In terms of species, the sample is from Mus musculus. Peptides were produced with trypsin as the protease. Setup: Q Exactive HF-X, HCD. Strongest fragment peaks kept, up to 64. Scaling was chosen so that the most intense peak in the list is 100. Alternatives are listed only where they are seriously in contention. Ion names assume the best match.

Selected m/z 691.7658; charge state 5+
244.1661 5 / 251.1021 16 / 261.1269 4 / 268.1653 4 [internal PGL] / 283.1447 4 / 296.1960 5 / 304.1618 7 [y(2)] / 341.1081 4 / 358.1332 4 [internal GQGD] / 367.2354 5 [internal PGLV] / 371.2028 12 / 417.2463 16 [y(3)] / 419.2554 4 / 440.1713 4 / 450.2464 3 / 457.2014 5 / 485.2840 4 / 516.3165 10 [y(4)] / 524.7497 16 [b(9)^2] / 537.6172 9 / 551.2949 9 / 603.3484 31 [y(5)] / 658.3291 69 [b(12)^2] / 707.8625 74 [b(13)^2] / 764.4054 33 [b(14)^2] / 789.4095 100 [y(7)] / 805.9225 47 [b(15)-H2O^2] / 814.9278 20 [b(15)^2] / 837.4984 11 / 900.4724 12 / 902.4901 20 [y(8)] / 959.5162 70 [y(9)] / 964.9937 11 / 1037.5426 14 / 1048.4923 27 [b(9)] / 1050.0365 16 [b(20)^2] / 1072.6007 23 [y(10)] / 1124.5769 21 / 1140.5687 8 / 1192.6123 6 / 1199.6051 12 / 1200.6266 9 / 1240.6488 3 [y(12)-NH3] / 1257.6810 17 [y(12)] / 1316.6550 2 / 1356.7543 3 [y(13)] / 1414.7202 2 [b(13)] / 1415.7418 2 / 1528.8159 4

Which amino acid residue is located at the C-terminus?
R, arginine.

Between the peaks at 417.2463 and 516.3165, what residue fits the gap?
The gap amounts to 99.0702; the matching residue is valine (V) at residue mass 99.0684.

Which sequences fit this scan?
VSHRSHNTEPGLVLTLGQGDVGQLGLGESVLER
Certainty: near certain

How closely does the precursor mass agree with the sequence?
That is an error of -1.1 ppm, since the calculated m/z is 691.7666.

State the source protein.
Regulator of chromosome condensation (Rcc1, Q8VE37), residues 25 to 57.

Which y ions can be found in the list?
y2, y3, y4, y5, y7, y8, y9, y10, y12 and y13.

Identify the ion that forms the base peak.
The identity of the m/z 789.4095 peak is y(7): the last 7 residues (GESVLER), charge 1+.